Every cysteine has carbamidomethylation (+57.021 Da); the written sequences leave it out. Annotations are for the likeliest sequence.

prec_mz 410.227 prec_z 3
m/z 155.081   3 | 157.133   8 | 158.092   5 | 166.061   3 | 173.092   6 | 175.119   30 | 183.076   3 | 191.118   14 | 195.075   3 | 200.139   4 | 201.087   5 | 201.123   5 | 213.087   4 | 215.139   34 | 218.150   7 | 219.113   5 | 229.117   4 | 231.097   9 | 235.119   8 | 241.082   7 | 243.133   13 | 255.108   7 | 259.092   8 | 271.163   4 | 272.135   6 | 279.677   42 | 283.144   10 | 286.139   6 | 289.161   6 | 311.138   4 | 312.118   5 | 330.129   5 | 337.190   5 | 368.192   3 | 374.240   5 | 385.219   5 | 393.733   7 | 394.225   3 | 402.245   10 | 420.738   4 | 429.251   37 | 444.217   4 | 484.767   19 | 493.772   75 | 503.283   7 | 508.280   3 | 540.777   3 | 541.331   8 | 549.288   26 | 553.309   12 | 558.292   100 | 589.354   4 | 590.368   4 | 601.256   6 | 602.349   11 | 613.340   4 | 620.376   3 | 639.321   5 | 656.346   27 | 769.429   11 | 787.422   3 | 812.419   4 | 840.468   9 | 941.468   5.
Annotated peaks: {"y9^2": 558.292, "y8^2": 493.772, "y4^2": 279.677, "y7^2": 429.251, "a2": 215.139, "y1": 175.119, "y5-NH3": 656.346, "y9-H2O^2": 549.288, "y8-H2O^2": 484.767, "b2": 243.133, "y6-NH3": 769.429, "y3": 402.245, "y7-NH3": 840.468, "int(EE-CO)": 231.097, "int(EE)": 259.092, "y6^2": 393.733, "int(EE-H2O)": 241.082, "y2-NH3": 272.135, "y2": 289.161, "int(EA-CO)": 173.092, "y1-NH3": 158.092, "y5^2": 337.190, "y3-NH3": 385.219, "int(EA)": 201.087, "int(ID-CO)": 201.123, "int(EEA-H2O)": 312.118, "int(EEA)": 330.129, "y7-NH3^2": 420.738, "int(ID)": 229.117, "y4-NH3^2": 271.163, "int(EA-H2O)": 183.076}
Peptide candidates:
* IEEAIDRLNR, confident
Mods: none; Theoretical neutral mass: 1227.6571 Da; Intensity explained: 74%; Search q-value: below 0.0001; From protein: cysteine-S-conjugate beta-lyase (SPO3220, Q5LNI4); Residues: 375-384; Taxon: Ruegeria pomeroyi; Observed mass: 1227.659 Da

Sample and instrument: Species in the dataset: Alteromonas macleodii and Ruegeria pomeroyi DSS-3. Sample details: strain: DSS-3; material: cells; medium: acetate. Protein cleavage by trypsin. Acquisition was done on Orbitrap Fusion.